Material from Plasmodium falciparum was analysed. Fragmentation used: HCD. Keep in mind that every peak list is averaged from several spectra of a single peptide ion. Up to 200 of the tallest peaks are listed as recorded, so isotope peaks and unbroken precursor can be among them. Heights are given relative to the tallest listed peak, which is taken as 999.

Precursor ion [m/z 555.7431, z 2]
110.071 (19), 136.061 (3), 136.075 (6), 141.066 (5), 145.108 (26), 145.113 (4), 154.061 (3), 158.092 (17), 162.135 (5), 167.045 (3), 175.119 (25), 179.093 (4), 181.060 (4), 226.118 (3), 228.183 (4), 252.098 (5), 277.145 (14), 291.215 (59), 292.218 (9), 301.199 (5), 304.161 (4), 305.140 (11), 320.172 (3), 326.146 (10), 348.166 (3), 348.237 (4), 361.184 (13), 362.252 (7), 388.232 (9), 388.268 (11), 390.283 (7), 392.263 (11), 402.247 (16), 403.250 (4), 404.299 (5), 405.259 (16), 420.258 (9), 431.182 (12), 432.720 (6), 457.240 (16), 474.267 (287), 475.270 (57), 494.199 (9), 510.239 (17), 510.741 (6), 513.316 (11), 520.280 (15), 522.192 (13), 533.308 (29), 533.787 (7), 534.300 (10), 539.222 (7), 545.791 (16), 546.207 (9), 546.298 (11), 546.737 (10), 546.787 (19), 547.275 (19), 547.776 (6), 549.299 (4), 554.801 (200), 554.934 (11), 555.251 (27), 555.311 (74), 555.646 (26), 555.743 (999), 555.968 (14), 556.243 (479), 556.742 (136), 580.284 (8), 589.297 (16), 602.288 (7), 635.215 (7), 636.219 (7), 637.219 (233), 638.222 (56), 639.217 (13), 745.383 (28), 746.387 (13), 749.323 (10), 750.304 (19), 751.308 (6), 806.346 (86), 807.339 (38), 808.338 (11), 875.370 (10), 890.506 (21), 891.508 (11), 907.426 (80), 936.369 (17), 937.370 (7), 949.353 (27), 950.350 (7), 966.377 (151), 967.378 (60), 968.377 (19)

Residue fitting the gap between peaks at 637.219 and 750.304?
The spacing of 113.085 matches leucine or isoleucine (L/I), whose residue mass is 113.084.

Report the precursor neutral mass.
1109.472 Da; that is (m/z − 1.00728) times 2.

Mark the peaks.
y1 +R	175.119
y2 +E	304.161
y3 +G	361.184
y4 +L	474.267
y5 +D	589.297
y6 +C[+57.0215]	749.323
y7 +G	806.346
b1 +[+144.1021]-C[+57.0215]	305.140
b3 +GC[+57.0215]	522.192
b4 +D	637.219
b5 +L	750.304
b7 +GE	936.369
y1-NH3	158.092
y4-NH3	457.240
a1	277.145
a3	494.199
parent-H2O++	546.737
parent++	555.743
tag ion	145.108
y4 M+1	475.270
parent++ M+1	556.243
parent++ M+2	556.742
b4 M+1	638.222
b4 M+2	639.217
b5 M+1	751.308
y7 M+1	807.339
y7 M+2	808.338
b7 M+1	937.370

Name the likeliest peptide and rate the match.
[+144.1021]-C[+57.0215]GC[+57.0215]DLGER
Reliability: very high

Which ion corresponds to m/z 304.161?
The ion at m/z 304.161 is y2, corresponding to the last 2 residues (ER), charge 1+.

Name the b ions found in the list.
b1, b3, b4, b5 and b7.

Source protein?
Glideosome-associated protein 45 (GAP45, Q8I5I8), residues 176 to 183.

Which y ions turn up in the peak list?
y1, y2, y3, y4, y5, y6 and y7.